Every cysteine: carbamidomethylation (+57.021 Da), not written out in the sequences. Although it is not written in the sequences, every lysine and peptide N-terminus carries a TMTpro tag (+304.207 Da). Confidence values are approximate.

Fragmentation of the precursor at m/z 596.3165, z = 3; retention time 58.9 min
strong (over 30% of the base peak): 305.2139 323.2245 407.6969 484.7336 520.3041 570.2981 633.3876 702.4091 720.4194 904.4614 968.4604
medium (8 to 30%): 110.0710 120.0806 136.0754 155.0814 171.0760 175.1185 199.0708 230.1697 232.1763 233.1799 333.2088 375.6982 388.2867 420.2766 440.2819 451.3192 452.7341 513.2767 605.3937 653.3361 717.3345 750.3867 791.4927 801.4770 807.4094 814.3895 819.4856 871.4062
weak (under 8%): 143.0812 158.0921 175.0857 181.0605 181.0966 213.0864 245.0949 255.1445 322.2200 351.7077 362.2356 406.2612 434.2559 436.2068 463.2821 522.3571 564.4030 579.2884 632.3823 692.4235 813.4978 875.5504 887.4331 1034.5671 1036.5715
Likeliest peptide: TGGISVPGPM[Oxidation]GPSGPR [0.90]; or TGGISVPGP[Oxidation]MGPSGPR [0.05]
Formula: C70[13C]7H128N20[15N]2O24S; Precursor error: -5.1 ppm; Intensity explained: 69%; Backbone bonds with an ion: 12 of 15; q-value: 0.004; Source protein: Collagen alpha-1(I) chain (COL1A1, P02452); Residues: 172-187; Observed mass: 1785.928 Da; Specificity: one end was not made by the enzyme; Order taken from the database: P12-P15
Fragment ions for the first candidate:
| m/z | ion |
|---|---|
| 155.0814 | int PG |
| 158.0921 | y1-17 |
| 175.1185 | y1 |
| 245.0949 | int PM[Oxidation] |
| 255.1445 | y2-17 |
| 305.2139 | cleaved tag |
| 375.6982 | y8-64^2 |
| 406.2612 | b1 |
| 407.6969 | y8^2 |
| 436.2068 | y9^2 |
| 452.7341 | y10-64^2 |
| 463.2821 | b2 |
| 484.7336 | y10^2 |
| 513.2767 | y5 |
| 520.3041 | b3 |
| 570.2981 | y6 |
| 605.3937 | a4 |
| 633.3876 | b4 |
| 653.3361 | y7-64 |
| 692.4235 | a5 |
| 702.4091 | b5-18 |
| 717.3345 | y7 |
| 720.4194 | b5 |
| 750.3867 | y8-64 |
| 791.4927 | a6 |
| 801.4770 | b6-18 |
| 807.4094 | y9-64 |
| 814.3895 | y8 |
| 819.4856 | b6 |
| 871.4062 | y9 |
| 904.4614 | y10-64 |
| 968.4604 | y10 |

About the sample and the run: Material from Homo sapiens was analysed. Enzyme used for proteolysis: trypsin. Instrument used: Orbitrap Exploris 480. Fragmentation used: HCD.